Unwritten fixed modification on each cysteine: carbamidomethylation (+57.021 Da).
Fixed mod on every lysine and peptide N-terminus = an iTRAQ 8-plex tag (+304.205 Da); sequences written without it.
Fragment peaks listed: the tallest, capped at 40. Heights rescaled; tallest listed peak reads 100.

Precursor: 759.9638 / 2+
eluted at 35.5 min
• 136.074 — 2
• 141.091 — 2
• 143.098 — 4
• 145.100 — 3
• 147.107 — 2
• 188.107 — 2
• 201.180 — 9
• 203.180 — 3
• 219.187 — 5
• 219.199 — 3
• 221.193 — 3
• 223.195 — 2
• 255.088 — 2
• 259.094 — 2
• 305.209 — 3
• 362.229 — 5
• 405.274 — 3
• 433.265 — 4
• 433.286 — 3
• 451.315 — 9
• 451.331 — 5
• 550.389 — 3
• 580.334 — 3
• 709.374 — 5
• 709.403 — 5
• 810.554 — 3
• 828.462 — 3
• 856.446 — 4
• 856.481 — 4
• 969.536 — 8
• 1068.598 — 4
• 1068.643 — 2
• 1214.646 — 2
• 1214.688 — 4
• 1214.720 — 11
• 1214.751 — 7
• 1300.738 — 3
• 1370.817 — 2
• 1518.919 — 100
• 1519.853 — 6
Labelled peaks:
y1 +K: 451.315
y2 +V: 550.389
y4 +FL: 810.554
b1 +G: 362.229
b2 +A: 433.265
b3 +F: 580.334
b4 +E: 709.374
b5 +F: 856.446
b6 +L: 969.536
b7 +V: 1068.598
y6-H2O: 1068.643
a2: 405.274
cleaved tag: 305.209
Match: GAFEFLVK (99%)
Mods: only the fixed ones
Molecular formula: C59[13C]14H115N15[15N]2O17
Calculated monoisotopic mass: 1517.9067 Da
Error: +4.2 ppm
Matched intensity: 22%
Backbone bonds with an ion: 7 of 7
Measured neutral mass: 1517.913 Da
Order not shown by the fragments: none

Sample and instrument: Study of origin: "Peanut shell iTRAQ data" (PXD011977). organism=Arachis hypogaea. Experimental condition: run type: fraction series; material: shell; extract: high-pH reversed-phase peptide fraction; itraq channels: mixed treatment conditions. The digesting enzyme was trypsin. These spectra were measured on TripleTOF 5600.